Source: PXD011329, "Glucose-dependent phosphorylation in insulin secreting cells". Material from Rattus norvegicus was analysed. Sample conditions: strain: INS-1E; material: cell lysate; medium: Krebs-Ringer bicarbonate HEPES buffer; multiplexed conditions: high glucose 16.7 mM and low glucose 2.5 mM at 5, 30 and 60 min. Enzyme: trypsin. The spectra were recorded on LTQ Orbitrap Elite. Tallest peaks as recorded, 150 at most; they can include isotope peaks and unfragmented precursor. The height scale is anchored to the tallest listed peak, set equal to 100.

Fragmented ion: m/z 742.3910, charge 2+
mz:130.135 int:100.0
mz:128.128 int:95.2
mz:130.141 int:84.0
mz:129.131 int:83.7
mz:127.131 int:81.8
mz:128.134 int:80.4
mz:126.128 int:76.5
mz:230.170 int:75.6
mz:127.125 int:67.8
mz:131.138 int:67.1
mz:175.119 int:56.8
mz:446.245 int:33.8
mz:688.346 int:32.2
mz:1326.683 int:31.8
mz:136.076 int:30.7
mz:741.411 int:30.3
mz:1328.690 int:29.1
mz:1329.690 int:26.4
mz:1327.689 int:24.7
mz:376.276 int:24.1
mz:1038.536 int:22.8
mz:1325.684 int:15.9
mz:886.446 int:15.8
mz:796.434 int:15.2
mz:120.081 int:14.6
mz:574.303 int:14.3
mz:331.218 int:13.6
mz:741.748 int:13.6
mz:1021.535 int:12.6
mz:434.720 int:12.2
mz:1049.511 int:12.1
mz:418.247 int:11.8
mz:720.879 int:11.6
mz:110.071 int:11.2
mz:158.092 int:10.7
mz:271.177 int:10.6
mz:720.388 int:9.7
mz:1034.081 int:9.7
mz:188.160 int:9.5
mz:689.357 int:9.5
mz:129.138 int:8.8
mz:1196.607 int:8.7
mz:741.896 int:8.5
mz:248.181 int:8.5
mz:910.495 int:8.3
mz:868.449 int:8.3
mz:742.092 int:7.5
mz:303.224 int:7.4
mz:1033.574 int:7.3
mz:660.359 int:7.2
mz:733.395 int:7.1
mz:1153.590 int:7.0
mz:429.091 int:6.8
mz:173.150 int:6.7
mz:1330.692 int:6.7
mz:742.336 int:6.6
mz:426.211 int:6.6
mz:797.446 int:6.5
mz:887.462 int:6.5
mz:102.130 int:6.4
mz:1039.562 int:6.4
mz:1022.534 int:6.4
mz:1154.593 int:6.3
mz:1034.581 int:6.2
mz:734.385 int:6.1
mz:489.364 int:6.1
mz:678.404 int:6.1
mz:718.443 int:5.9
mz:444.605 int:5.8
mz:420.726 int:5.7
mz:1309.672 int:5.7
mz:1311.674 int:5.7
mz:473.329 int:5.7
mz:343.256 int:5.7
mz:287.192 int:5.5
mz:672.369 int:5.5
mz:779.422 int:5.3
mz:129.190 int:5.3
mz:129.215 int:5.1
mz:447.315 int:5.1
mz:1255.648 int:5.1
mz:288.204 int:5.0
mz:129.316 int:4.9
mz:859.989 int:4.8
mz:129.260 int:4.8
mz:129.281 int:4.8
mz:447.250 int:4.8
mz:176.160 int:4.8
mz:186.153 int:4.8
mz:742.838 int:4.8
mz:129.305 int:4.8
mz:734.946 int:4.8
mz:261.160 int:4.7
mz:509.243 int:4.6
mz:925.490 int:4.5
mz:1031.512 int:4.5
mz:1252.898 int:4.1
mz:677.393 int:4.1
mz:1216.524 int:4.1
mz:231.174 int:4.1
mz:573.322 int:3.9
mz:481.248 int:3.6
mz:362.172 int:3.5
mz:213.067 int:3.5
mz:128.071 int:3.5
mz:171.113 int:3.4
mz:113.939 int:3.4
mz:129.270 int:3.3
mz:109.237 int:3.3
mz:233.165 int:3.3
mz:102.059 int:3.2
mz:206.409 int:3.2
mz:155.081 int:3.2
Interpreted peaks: 175.119 is y1, 288.204 is y2, 796.434 is y6, 1038.536 is y8, 331.218 is b1, 446.245 is b2, 574.303 is b3, 688.346 is b4, 886.446 is b6, 1049.511 is b7, 1309.672 is b9, 158.092 is y1-NH3, 271.177 is y2-NH3, 303.224 is a1, 418.247 is a2, 233.165 is int(FL-CO), 261.160 is int(FL), 362.172 is int(PTY), 509.243 is int(PTYF), 120.081 is F immonium, 136.076 is Y immonium, 230.170 is tag ion, 126.128 is reporter ion, 127.125 is reporter ion, 127.131 is reporter ion, 128.128 is reporter ion, 128.134 is reporter ion, 129.131 is reporter ion, 129.138 is reporter ion, 130.135 is reporter ion, 130.141 is reporter ion, 131.138 is reporter ion, 231.174 is tag ion+i, 447.250 is b2+i
Sequence: [+229.1629]-TDQNPTYFLR
Est. probability: 0.99
Mass error: +0.3 ppm
Matched intensity: 65%
Bonds covered: 8 of 9
Neutral mass: 1482.767 Da
Order not shown by the fragments: P5-T6